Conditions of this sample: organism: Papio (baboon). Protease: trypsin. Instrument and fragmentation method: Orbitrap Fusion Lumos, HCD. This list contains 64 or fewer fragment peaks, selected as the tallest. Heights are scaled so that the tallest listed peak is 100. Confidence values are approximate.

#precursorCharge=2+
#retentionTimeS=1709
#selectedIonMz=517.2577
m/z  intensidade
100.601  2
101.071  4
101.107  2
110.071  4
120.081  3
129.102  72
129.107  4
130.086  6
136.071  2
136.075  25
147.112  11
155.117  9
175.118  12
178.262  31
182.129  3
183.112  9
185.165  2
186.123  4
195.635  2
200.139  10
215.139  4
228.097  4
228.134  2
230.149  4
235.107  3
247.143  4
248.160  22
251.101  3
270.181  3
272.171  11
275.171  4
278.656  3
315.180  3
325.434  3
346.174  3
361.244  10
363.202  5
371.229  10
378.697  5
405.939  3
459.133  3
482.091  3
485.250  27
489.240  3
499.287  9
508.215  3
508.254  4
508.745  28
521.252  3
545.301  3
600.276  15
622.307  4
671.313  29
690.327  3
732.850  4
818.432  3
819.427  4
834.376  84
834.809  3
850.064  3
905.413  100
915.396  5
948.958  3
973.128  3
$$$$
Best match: KAYADFYR (confidence 0.99)
Mods: none | Formula: C49H68N12O13 | Monoisotopic mass: 1032.5029 Da | Backbone bonds with an ion: 6 of 7 | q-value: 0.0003 | From protein: Cytochrome c oxidase subunit 6C (COX6C, A0A2I3LZ64) | Position in protein: 47-54 | Observed mass: 1032.501 Da | Stretches of unproven order: F6-Y7
Annotation: 101.107 [a1], 120.081 [imm. F], 136.075 [imm. Y], 175.118 [y1], 182.129 [b2-H2O], 183.112 [b2-NH3], 200.139 [b2], 235.107 [internal AY], 346.174 [b3-NH3], 363.202 [b3], 485.250 [y3], 508.254 [parent-H2O²⁺], 508.745 [parent-NH3²⁺], 600.276 [y4], 671.313 [y5], 834.376 [y6], 905.413 [y7]